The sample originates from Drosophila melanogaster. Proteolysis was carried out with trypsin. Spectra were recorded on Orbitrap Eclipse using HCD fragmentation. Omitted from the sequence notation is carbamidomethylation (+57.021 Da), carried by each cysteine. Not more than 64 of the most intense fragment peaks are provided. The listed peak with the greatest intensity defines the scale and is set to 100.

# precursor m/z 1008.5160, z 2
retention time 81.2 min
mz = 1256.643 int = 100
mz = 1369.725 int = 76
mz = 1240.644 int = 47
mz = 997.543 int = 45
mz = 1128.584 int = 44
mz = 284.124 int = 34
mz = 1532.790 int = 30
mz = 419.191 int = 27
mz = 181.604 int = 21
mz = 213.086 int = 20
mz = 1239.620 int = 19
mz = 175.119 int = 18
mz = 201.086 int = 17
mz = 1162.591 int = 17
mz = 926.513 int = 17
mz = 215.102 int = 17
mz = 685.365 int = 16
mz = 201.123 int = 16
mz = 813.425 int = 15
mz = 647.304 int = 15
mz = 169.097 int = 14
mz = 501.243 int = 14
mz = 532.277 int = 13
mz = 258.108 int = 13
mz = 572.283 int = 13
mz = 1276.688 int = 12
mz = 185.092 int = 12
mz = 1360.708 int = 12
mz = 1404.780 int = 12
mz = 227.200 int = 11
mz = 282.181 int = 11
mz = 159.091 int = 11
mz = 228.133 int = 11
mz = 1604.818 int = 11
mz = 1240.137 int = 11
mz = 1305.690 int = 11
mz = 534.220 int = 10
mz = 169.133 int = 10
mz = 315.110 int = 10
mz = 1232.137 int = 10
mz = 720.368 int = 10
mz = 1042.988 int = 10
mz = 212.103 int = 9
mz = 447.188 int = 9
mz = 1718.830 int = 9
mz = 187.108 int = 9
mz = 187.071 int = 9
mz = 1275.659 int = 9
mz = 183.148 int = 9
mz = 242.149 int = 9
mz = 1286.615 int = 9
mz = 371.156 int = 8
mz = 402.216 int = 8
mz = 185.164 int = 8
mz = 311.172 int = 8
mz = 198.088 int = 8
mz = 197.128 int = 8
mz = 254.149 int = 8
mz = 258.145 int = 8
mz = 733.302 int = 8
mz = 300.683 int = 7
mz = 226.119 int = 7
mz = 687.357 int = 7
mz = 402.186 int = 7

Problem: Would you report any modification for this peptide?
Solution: None to report.

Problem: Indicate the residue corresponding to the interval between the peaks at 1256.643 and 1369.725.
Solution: Spacing 113.082 -> leucine or isoleucine (L/I), residue mass 113.084.

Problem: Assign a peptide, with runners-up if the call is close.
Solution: ISPDAYIQMALQLAYYR
Est. probability: 0.99
Runners-up: none in contention

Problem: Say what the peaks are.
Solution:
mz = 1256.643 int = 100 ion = y10
mz = 1369.725 int = 76 ion = y11
mz = 1240.644 int = 47 ion = none
mz = 997.543 int = 45 ion = y8
mz = 1128.584 int = 44 ion = y9
mz = 284.124 int = 34 ion = internal-PDA
mz = 1532.790 int = 30 ion = y12
mz = 419.191 int = 27 ion = none
mz = 181.604 int = 21 ion = none
mz = 213.086 int = 20 ion = internal-PD
mz = 1239.620 int = 19 ion = y10-NH3
mz = 175.119 int = 18 ion = y1
mz = 201.086 int = 17 ion = none
mz = 1162.591 int = 17 ion = none
mz = 926.513 int = 17 ion = y7
mz = 215.102 int = 17 ion = none
mz = 685.365 int = 16 ion = y5
mz = 201.123 int = 16 ion = b2
mz = 813.425 int = 15 ion = y6
mz = 647.304 int = 15 ion = b6
mz = 169.097 int = 14 ion = none
mz = 501.243 int = 14 ion = y3
mz = 532.277 int = 13 ion = none
mz = 258.108 int = 13 ion = none
mz = 572.283 int = 13 ion = y4
mz = 1276.688 int = 12 ion = none
mz = 185.092 int = 12 ion = internal-SP
mz = 1360.708 int = 12 ion = none
mz = 1404.780 int = 12 ion = none
mz = 227.200 int = 11 ion = none
mz = 282.181 int = 11 ion = none
mz = 159.091 int = 11 ion = none
mz = 228.133 int = 11 ion = none
mz = 1604.818 int = 11 ion = none
mz = 1240.137 int = 11 ion = none
mz = 1305.690 int = 11 ion = none
mz = 534.220 int = 10 ion = none
mz = 169.133 int = 10 ion = none
mz = 315.110 int = 10 ion = none
mz = 1232.137 int = 10 ion = none
mz = 720.368 int = 10 ion = none
mz = 1042.988 int = 10 ion = none
mz = 212.103 int = 9 ion = none
mz = 447.188 int = 9 ion = internal-PDAY
mz = 1718.830 int = 9 ion = none
mz = 187.108 int = 9 ion = none
mz = 187.071 int = 9 ion = internal-DA
mz = 1275.659 int = 9 ion = none
mz = 183.148 int = 9 ion = none
mz = 242.149 int = 9 ion = internal-IQ
mz = 1286.615 int = 9 ion = none
mz = 371.156 int = 8 ion = internal-SPDA
mz = 402.216 int = 8 ion = none
mz = 185.164 int = 8 ion = none
mz = 311.172 int = 8 ion = none
mz = 198.088 int = 8 ion = none
mz = 197.128 int = 8 ion = none
mz = 254.149 int = 8 ion = none
mz = 258.145 int = 8 ion = none
mz = 733.302 int = 8 ion = none
mz = 300.683 int = 7 ion = none
mz = 226.119 int = 7 ion = none
mz = 687.357 int = 7 ion = none
mz = 402.186 int = 7 ion = none

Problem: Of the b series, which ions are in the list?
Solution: b2 and b6.

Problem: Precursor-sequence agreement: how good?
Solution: The theoretical m/z is 1008.5166, which gives an error of -0.6 ppm.

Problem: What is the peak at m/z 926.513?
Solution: The ion y7 accounts for m/z 926.513: the last 7 residues (LQLAYYR), charge 1+.